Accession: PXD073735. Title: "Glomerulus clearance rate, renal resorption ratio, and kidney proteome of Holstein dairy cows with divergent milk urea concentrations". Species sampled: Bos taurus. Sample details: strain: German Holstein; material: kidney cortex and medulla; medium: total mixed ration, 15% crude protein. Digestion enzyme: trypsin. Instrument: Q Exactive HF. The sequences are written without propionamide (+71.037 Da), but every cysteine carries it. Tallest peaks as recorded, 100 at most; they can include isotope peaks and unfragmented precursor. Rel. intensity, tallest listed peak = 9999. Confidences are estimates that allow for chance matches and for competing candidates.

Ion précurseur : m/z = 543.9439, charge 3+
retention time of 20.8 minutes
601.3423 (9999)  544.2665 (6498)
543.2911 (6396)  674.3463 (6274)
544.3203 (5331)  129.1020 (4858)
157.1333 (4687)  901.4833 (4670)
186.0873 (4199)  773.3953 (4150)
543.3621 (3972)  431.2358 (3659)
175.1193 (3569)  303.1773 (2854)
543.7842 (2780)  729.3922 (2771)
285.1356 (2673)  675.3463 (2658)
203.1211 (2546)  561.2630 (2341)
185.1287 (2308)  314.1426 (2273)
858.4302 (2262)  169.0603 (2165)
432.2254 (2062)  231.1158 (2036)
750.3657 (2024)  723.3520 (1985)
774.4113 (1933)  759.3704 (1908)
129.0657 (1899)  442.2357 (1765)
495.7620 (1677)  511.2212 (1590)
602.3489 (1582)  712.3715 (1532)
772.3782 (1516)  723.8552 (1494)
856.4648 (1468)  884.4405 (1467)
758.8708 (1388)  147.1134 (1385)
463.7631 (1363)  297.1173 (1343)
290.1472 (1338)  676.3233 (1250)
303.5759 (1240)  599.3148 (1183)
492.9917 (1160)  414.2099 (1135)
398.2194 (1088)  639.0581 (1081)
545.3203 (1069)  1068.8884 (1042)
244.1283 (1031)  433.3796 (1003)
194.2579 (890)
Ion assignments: y1+ +R 175.1193; y2+ +Q 303.1773; y3+ +Q 431.2358; y5+ +GL 601.3423; y6+ +Q 729.3922; y12++ 723.3520; y13++ +A 758.8708; b2+ +LA 185.1287; b7+ 772.3782; y3-NH3+ 414.2099; y6-NH3+ 712.3715; y13-NH3++ 750.3657; a2+ 157.1333; y5+ iso1 602.3489; y12++ iso1 723.8552; y13++ iso1 759.3704
Putative peptide: LADKESQEQGLQQR
Confidence: 99%
Modified residues: none; Formula: C66H112N22O26; Calculated monoisotopic mass: 1628.8118 Da; Error: -1.2 ppm; Explained intensity: 31%; Backbone bonds with an ion: 8 of 13; Organism: Bos taurus; Neutral mass: 1628.810 Da; Stretches of unproven order: D3-Q7, G10-L11